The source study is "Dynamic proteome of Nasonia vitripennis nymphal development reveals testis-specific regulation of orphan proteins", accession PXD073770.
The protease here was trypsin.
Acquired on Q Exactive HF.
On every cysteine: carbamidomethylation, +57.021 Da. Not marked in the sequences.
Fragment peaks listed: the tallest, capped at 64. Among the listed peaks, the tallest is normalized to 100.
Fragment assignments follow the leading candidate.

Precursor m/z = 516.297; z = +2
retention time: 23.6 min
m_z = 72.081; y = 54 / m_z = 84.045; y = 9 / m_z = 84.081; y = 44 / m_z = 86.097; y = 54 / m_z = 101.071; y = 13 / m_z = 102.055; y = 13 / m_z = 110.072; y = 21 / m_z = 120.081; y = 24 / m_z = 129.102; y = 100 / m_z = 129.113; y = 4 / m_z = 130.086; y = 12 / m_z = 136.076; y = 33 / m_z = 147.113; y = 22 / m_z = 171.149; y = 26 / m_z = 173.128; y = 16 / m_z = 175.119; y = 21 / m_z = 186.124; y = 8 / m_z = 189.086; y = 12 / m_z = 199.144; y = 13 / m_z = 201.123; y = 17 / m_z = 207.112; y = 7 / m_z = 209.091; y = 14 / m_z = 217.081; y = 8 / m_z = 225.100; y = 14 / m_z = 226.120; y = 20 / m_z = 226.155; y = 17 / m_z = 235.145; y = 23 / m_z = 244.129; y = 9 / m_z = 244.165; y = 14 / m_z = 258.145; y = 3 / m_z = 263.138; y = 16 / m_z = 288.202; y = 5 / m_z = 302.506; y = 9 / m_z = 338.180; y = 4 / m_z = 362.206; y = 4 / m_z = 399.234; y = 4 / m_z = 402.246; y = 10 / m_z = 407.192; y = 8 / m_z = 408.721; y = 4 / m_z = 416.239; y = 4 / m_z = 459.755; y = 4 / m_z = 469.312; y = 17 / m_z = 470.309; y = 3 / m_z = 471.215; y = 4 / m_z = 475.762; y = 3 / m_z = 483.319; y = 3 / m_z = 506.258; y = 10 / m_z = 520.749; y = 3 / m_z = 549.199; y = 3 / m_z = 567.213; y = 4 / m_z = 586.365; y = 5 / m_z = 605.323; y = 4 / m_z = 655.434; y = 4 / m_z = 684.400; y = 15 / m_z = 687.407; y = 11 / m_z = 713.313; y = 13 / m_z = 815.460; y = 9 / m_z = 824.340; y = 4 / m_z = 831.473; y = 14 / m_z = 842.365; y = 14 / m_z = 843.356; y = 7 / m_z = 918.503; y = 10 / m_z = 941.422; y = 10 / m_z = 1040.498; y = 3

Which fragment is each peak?
129.102: y1-18 | 86.097: Imm-L/I | 84.081: Imm-K-17 | 120.081: Imm-F | 147.113: y1 | 226.155: y2-18 | 469.312: y4 | 201.123: b2 | 173.128: a2 | 684.400: y6 | 831.473: y7 | 244.165: y2 | 101.071: Imm-Q | 130.086: y1-17 | 918.503: y8 | 84.045: Imm-Q-17 | 416.239: y7^2+ | 459.755: y8^2+

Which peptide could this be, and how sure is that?
LSFSQPKPK
Match probability: 0.99

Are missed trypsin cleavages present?
No.

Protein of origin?
Anamorsin homolog (A0A7M7G549), residues 199 to 207.

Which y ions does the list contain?
y1, y2, y4, y6, y7 and y8.

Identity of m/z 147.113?
The identity of the m/z 147.113 peak is y1: the last residue (K), charge 1+.